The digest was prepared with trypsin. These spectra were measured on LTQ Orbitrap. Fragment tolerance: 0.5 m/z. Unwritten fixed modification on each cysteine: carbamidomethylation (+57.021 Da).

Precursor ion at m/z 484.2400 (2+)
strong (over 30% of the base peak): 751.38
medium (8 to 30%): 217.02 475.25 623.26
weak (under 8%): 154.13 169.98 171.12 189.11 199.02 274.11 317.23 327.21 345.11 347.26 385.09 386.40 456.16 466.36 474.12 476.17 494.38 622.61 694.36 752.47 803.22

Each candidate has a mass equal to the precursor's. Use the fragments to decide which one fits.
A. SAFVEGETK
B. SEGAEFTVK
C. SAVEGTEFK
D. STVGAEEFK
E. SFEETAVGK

Answer: B

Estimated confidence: firm
Ion assignments: {"y3": 347.26, "y4": 494.38, "y5": 623.26, "y6": 694.36, "y7": 751.38, "b2": 217.02, "b3": 274.11, "b4": 345.11, "b5": 474.12, "b2-H2O": 199.02, "b5-H2O": 456.16, "a2": 189.11, "precursor-H2O++": 475.25, "y7 13C": 752.47}